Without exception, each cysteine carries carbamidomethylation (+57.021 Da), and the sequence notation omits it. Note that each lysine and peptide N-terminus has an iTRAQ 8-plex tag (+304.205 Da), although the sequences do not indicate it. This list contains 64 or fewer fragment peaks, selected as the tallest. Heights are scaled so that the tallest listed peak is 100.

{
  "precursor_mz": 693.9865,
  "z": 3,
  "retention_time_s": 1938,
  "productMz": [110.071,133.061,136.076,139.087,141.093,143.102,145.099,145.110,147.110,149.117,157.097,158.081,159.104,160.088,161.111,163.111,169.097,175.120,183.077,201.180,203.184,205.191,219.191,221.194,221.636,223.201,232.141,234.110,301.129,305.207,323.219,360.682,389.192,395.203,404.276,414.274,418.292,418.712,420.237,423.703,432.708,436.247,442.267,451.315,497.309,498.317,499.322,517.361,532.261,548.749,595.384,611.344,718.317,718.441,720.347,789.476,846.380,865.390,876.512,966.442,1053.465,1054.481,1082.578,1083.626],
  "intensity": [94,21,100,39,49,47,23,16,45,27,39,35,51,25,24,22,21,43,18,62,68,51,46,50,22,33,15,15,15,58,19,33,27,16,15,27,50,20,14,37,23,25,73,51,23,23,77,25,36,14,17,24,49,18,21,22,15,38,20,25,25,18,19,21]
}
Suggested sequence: HYDGSYSTFGEHYGR, 0.99
Theoretical neutral mass: 2078.9389 Da | Precursor mass error: -0.6 ppm | Measured neutral mass: 2078.938 Da | Residues the ladder does not order: Y2-D3, G10-E11
Matched peaks: Imm-H (110.07), Imm-Y (136.08), y1 (175.12), b1^2 (221.64), y2 (232.14), b3^2 (360.68), b4^2 (389.19), y3 (395.20), a1 (414.27), b5-H2O^2 (423.70), b5^2 (432.71), b1 (442.27), y4 (532.26), b7-H2O^2 (548.75), y6 (718.32), b3 (720.35), y7 (865.39), y8 (966.44), y9 (1053.47)

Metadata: The sample was sourced from Sus scrofa domesticus. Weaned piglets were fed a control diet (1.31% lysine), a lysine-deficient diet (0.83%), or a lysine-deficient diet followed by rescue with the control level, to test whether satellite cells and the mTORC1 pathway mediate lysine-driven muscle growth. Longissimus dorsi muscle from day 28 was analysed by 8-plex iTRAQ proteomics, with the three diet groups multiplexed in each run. Protein cleavage by trypsin. MS2 spectra: HCD, acquired on Orbitrap Fusion.